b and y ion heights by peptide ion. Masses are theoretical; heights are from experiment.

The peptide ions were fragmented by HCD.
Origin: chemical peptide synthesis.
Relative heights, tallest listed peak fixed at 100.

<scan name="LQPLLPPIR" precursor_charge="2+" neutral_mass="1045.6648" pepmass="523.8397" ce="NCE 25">
<mzs>175.119 242.150 298.200 339.203 385.256 403.268 452.287 467.298 482.309 565.371 595.393 708.477 805.529</mzs>
<intensities>1 46 1 1 1 91 1 1 23 4 10 2 100</intensities>
<annotation>"y1+" "b2+" "y5++" "b3+" "y3+" "y7++" "b4+" "y8++" "y4+" "b5+" "y5+" "y6+" "y7+"</annotation>
</scan>

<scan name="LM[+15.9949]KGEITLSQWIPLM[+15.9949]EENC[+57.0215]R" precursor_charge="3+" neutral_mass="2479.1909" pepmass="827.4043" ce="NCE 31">
<mzs>175.119 261.127 335.150 449.193 451.754 484.202 495.270 532.729 559.300 575.286 578.235 589.271 652.339 688.370 707.278 789.417 854.313 902.502 967.397 989.534 1064.450 1117.592 1177.534 1303.672</mzs>
<intensities>5 5 1 8 1 1 4 46 4 6 6 3 9 10 9 7 11 6 7 2 100 16 7 5</intensities>
<annotation>"y1+" "b2+" "y2+" "y3+" "b8++" "y7++" "b9++" "y8++" "b10++" "b5+" "y4+" "y9++" "b11++" "b6+" "y5+" "b7+" "y6+" "b8+" "y7+" "b9+" "y8+" "b10+" "y9+" "b11+"</annotation>
</scan>

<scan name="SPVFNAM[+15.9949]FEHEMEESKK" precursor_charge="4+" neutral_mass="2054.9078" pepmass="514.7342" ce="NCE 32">
<mzs>147.113 181.624 185.092 275.208 284.160 362.240 431.229 491.282 504.555 509.237 545.272 573.758 591.592 616.309 620.325 647.293 653.282 720.810 751.365 813.350 880.408 886.885 1017.467</mzs>
<intensities>87 8 69 17 40 25 15 24 11 71 47 22 15 51 66 100 10 53 35 46 21 20 22</intensities>
<annotation>"y1+" "y3++" "b2+" "y2+" "b3+" "y3+" "b4+" "y4+" "y12+++" "y8++" "b5+" "y9++" "y14+++" "b6+" "y5+" "y10++" "b11++" "y11++" "y6+" "y13++" "y7+" "y14++" "y8+"</annotation>
</scan>

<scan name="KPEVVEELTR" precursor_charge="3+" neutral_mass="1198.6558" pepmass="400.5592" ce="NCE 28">
<mzs>175.119 195.129 226.155 276.167 277.171 355.198 389.251 454.266 518.293 553.334 647.336 682.377 811.420</mzs>
<intensities>58 8 8 48 7 8 70 100 74 58 46 23 14</intensities>
<annotation>"y1+" "y3++" "b2+" "y2+" "b5++" "b3+" "y3+" "b4+" "y4+" "b5+" "y5+" "b6+" "b7+"</annotation>
</scan>

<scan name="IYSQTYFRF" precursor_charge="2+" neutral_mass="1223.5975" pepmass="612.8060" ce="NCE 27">
<mzs>166.086 277.155 322.187 364.187 431.216 469.256 474.732 492.245 530.267 556.264 593.293 632.319 733.367 861.425 948.457 1059.526 1111.521</mzs>
<intensities>1 24 4 4 1 7 1 1 1 3 1 13 24 14 100 1 20</intensities>
<annotation>"y1+" "b2+" "y2+" "b3+" "y6++" "y3+" "y7++" "b4+" "b8++" "y8++" "b5+" "y4+" "y5+" "y6+" "y7+" "b8+" "y8+"</annotation>
</scan>